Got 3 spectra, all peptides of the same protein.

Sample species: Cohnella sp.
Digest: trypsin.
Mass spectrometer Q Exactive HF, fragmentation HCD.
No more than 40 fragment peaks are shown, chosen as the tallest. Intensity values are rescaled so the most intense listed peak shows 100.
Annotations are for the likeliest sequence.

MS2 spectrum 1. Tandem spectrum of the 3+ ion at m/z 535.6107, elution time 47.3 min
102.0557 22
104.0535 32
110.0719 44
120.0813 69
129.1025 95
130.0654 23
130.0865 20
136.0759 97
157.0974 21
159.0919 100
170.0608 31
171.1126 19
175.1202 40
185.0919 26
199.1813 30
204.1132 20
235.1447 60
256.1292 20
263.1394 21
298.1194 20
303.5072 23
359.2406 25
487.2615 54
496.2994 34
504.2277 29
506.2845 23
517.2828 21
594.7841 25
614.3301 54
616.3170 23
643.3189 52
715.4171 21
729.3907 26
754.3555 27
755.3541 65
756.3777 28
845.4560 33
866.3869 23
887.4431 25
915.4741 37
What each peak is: 102.0557 [Imm-E] | 136.0759 [Imm-Y] | 159.0919 [Imm-W] | 175.1202 [y1] | 235.1447 [a2] | 263.1394 [b2] | 487.2615 [y4] | 614.3301 [y10++] | 616.3170 [y5] | 643.3189 [b11-NH3++] | 729.3907 [y6] | 915.4741 [y7]
Ranked matches:
1. VYDPSKWLEPSQR	99%

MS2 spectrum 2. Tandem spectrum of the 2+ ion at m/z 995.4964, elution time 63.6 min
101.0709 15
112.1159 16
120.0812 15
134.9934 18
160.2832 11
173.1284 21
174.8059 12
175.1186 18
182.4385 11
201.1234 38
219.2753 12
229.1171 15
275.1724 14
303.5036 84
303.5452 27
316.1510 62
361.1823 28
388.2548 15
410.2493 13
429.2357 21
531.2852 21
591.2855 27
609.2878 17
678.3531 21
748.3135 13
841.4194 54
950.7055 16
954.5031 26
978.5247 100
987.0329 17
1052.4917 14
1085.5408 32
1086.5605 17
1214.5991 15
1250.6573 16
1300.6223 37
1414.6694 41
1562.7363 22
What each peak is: 101.0709 [Imm-Q] | 120.0812 [Imm-F] | 173.1284 [a2] | 175.1186 [y1] | 201.1234 [b2] | 229.1171 [int(DL)] | 316.1510 [b3] | 361.1823 [y3] | 429.2357 [b4] | 531.2852 [y5] | 678.3531 [y6] | 841.4194 [y7] | 954.5031 [y8] | 1085.5408 [y9] | 1300.6223 [y11] | 1414.6694 [y12]
Ranked matches:
1. TVDLFNSQMIYFGIADR	99%

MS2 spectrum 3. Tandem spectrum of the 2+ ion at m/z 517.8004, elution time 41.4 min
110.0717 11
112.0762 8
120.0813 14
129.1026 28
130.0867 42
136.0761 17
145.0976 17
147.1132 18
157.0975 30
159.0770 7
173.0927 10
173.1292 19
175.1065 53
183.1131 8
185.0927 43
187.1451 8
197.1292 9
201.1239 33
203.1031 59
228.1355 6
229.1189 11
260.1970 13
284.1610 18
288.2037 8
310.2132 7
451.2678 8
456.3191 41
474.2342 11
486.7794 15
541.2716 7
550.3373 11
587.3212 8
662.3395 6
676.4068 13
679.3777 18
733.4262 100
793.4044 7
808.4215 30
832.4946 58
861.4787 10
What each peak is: 129.1026 [y1-H2O] | 130.0867 [y1-NH3] | 136.0761 [Imm-Y] | 147.1132 [y1] | 157.0975 [int(VG)] | 173.1292 [int(TV-CO)] | 175.1065 [a2] | 183.1131 [int(TV-H2O)] | 185.0927 [b2-H2O] | 197.1292 [int(PV)] | 201.1239 [int(TV)] | 203.1031 [b2] | 260.1970 [y2] | 284.1610 [b3-H2O] | 310.2132 [int(PVI)] | 456.3191 [y4] | 676.4068 [y6] | 733.4262 [y7] | 832.4946 [y8]
Ranked matches:
1. TTVGGYPVIK	99%

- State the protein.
  S-layer homology domain-containing protein (KB449_35480, A0ABT6TTT8, Cohnella hashimotonis).

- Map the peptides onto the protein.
  TTVGGYPVIK (439-448), TVDLFNSQMIYFGIADR (879-895), VYDPSKWLEPSQR (983-995).

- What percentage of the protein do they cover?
  3%, that is 40 of 1259 residues.